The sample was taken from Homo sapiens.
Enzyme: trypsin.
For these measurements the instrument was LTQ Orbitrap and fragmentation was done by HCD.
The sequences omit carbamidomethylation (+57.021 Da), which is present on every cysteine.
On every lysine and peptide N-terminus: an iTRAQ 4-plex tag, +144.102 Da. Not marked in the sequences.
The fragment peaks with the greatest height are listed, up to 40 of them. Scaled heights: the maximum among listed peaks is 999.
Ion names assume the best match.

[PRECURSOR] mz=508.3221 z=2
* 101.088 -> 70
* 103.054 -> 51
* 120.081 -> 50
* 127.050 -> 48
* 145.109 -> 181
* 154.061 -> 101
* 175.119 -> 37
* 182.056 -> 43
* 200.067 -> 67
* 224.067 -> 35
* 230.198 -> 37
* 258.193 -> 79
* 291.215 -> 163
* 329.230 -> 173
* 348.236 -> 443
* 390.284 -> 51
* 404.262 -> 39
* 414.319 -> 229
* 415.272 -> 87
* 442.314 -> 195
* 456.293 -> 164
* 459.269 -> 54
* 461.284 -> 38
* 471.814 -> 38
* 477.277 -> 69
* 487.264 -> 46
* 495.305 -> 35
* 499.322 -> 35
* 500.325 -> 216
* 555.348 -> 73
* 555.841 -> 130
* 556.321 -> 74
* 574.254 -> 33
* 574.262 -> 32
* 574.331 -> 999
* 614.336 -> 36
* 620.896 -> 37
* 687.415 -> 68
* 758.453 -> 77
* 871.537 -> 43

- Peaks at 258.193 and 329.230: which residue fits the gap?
  Gap 71.037: alanine (A), residue mass 71.037.

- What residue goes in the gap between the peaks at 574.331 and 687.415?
  A gap of 113.084 fits leucine or isoleucine (L/I), residue mass 113.084.

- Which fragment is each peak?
  145.109 tag ion | 230.198 a1 | 258.193 b1 | 291.215 y1 | 329.230 b2 | 348.236 y2 | 414.319 a3 | 442.314 b3 | 459.269 y3-H2O | 477.277 y3 | 499.322 p-H2O^2+ | 556.321 y4-H2O | 574.331 y4 | 687.415 y5 | 758.453 y6

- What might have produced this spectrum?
  1. LAIPEGK 99%

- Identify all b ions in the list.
  b1, b2 and b3.

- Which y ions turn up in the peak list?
  y1, y2, y3, y4, y5 and y6.

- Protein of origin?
  Apolipoprotein B-100 (APOB, P04114), residues 133 to 139.

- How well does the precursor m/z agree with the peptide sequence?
  Computed m/z 508.3231, giving -2.0 ppm error.